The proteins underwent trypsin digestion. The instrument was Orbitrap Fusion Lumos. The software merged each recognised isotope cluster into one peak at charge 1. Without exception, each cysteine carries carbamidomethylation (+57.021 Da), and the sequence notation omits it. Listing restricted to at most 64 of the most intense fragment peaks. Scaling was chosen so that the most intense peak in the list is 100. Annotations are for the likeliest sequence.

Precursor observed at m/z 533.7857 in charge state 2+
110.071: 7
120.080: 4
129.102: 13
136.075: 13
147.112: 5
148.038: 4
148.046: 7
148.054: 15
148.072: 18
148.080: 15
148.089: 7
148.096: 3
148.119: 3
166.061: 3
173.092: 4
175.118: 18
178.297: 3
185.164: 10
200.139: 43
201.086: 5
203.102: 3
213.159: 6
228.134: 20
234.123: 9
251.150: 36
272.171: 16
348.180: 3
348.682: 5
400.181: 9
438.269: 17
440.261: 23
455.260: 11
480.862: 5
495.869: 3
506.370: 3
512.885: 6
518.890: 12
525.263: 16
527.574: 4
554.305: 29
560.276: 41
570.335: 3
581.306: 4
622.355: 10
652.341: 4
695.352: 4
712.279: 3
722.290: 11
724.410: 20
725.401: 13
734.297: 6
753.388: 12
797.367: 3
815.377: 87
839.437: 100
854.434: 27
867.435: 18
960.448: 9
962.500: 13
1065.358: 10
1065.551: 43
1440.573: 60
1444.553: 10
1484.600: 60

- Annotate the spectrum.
  175.118: y1
272.171: y2
440.261: y4
554.305: y5
724.410: y7
839.437: y8
228.134: b2
400.181: b4
200.139: a2

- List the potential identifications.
  NLDGINPAPR (confidence 0.99)

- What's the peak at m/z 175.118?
  At m/z 175.118: y1, corresponding to the last residue (R), charge 1+.